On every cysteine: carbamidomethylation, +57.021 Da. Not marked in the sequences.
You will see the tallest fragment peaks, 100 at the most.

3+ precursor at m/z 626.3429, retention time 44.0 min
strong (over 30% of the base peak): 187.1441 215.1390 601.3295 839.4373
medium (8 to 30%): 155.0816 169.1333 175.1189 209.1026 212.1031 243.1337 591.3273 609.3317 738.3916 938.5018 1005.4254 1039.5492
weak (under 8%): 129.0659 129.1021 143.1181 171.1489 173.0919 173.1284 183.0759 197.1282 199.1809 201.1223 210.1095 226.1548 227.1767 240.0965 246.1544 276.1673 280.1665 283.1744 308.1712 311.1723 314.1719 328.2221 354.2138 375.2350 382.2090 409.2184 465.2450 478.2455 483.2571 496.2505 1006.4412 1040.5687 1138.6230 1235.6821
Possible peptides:
1) TLIEAGGPVTVTHPEVTR | near certain
Modified residues: none
Molecular formula: C82H137N23O27
Precursor mass error: +0.8 ppm
Matched intensity: 78%
Neutral mass: 1876.007 Da
Stretches of unproven order: T1-L2, E4-G7, P14-E15
Peak annotations: 129.0659 is internal-AG, 155.0816 is internal-GP, 173.1284 is internal-VT-CO, 175.1189 is y1, 187.1441 is a2, 197.1282 is b2-H2O, 199.1809 is internal-LI-CO, 201.1223 is internal-VT, 212.1031 is internal-GGP, 215.1390 is b2, 227.1767 is internal-LI, 243.1337 is internal-IE, 276.1673 is y2, 311.1723 is internal-GGPV, 314.1719 is internal-IEA, 328.2221 is b3, 375.2350 is y3, 601.3295 is y5, 609.3317 is y11-H2O(2+), 738.3916 is y6, 839.4373 is y7, 938.5018 is y8, 1039.5492 is y9, 1138.6230 is y10, 1235.6821 is y11

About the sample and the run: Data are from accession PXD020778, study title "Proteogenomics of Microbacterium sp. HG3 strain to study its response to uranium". Biological source: Microbacterium sp. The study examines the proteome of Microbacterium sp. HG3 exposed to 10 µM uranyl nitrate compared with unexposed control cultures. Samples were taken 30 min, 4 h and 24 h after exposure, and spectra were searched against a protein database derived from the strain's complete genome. Conditions of this sample: strain: HG3. The digesting enzyme was trypsin. Mass spectrometer: Q Exactive HF.